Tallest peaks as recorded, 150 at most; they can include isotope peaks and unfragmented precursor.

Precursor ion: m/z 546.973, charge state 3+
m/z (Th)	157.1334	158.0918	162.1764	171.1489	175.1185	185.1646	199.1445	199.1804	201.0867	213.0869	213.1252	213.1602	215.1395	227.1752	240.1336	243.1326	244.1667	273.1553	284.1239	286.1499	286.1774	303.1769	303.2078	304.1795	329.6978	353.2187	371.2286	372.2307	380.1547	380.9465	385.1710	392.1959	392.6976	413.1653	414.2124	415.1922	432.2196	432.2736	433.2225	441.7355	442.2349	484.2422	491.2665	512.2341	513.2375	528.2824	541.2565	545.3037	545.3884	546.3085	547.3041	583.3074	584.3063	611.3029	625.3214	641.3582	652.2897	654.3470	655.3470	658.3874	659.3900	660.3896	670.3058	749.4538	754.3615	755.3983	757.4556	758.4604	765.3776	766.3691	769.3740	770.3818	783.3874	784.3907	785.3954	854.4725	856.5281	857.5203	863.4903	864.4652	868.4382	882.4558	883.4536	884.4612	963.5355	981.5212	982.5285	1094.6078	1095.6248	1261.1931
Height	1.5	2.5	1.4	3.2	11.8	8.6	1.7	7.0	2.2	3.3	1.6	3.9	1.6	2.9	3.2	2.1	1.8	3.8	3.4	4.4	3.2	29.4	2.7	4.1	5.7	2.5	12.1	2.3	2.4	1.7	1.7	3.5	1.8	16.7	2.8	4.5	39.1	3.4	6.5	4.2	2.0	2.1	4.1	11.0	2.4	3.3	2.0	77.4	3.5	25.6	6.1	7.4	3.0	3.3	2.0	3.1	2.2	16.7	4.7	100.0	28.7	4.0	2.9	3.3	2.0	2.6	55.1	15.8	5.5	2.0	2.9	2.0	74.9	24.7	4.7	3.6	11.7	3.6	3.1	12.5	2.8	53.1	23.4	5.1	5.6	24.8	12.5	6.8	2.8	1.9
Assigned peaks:
* 175.12 = y1 +R
* 303.18 = y2 +Q
* 432.22 = y3 +E
* 545.30 = y4 +I
* 273.16 = y4 2+
* 658.39 = y5 +L
* 329.70 = y5 2+
* 757.46 = y6 +V
* 856.53 = y7 +V
* 371.23 = b3 +KEI
* 583.31 = b5 +PD
* 654.35 = b6 +A
* 783.39 = b7 +E
* 392.20 = b7 2+
* 882.46 = b8 +V
* 441.74 = b8 2+
* 981.52 = b9 +V
* 491.27 = b9 2+
* 1094.61 = b10 +L
* 158.09 = y1-NH3
* 286.15 = y2-NH3
* 414.21 = y3-H2O
* 415.19 = y3-NH3
* 528.28 = y4-NH3
* 641.36 = y5-NH3
* 240.13 = b2-H2O
* 353.22 = b3-H2O
* 765.38 = b7-H2O
* 171.15 = internal-VV-CO
* 185.16 = internal-VL-CO
* 199.14 = internal-VV
* 199.18 = internal-LI-CO
* 201.09 = internal-AE
* 213.09 = internal-PD
* 213.16 = internal-VL
* 215.14 = internal-EI-CO
* 227.18 = internal-LI
* 243.13 = internal-EI
* 284.12 = internal-PDA
* 413.17 = internal-PDAE
* 512.23 = internal-PDAEV
* 611.30 = internal-PDAEVV
* 304.18 = y2 isotope
* 372.23 = b3 isotope
* 392.70 = b7 2+ isotope
* 433.22 = y3 isotope
* 442.23 = b8 2+ isotope
* 513.24 = internal-PDAEV isotope
* 546.31 = y4 isotope
* 584.31 = b5 isotope
* 655.35 = b6 isotope
* 659.39 = y5 isotope
* 660.39 = y5 2nd isotope
* 758.46 = y6 isotope
* 784.39 = b7 isotope
* 785.40 = b7 2nd isotope
* 883.45 = b8 isotope
* 884.46 = b8 2nd isotope
* 982.53 = b9 isotope
Top hit: KEIPDAEVVLIEQR (99%)
PTMs: none
Chemical formula: C72H123N19O24
Explained intensity: 90%
Protein: Flavocytochrome C sulfide dehydrogenase (dhsU, O66598)
Measured neutral mass: 1637.897 Da

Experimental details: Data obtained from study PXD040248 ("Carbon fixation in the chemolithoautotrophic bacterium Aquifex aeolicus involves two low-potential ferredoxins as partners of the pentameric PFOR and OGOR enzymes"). Organism(s): Aquifex aeolicus. Sample details: strain: VF5; material: cells; medium: SME mineral medium with H2/CO2 and thiosulfate; time: late exponential phase; extract: soluble fraction. enzyme=trypsin. MS instrument: Q Exactive | fragmentation: HCD.